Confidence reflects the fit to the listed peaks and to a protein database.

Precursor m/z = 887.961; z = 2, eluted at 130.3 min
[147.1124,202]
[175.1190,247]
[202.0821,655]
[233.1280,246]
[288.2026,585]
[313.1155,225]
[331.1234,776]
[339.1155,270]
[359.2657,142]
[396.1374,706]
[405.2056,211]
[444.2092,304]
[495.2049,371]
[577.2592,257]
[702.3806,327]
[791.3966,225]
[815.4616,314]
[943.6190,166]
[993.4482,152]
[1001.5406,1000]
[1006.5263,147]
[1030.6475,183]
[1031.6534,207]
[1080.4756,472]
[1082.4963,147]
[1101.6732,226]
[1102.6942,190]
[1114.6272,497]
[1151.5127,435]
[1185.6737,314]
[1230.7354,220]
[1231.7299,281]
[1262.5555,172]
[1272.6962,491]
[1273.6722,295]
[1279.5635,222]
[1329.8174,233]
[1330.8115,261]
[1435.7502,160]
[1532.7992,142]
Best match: AGNPYSAIWIAEVDIR
Conf.: 99%
Share of listed intensity explained: 32% | Cleavages seen: 10 of 15 | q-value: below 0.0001 | From protein: Uncharacterized protein (Bd2534, Q6MK76) | Organism: Bdellovibrio bacteriovorus | Observed mass: 1773.907 Da | Order taken from the database: A1-N3, A11-D14
Fragment annotation: 175.1190 (y1), 288.2026 (y2), 702.3806 (y6), 815.4616 (y7), 1001.5406 (y8), 1114.6272 (y9), 1185.6737 (y10), 1272.6962 (y11), 1435.7502 (y12), 1532.7992 (y13)
Apparently also in the isolation window: NSEIVEASSTGLLLLVK [z=2] - 147.1124 (y1), 202.0821 (b2), 331.1234 (b3), 359.2657 (y3), 444.2092 (b4), 943.6190 (y9), 1030.6475 (y10), 1230.7354 (y12)

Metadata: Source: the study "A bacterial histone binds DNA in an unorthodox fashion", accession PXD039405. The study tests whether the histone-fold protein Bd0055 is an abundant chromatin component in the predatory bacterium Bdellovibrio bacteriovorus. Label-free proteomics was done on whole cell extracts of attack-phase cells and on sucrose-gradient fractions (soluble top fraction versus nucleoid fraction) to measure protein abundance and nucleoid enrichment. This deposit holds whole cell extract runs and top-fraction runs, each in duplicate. Conditions of this sample: organism: Bdellovibrio bacteriovorus; material: cells; extract: whole cell extract; method: Q Exactive, HCD, 120 min gradient. Proteolysis was carried out with trypsin. How were the ions fragmented? By HCD.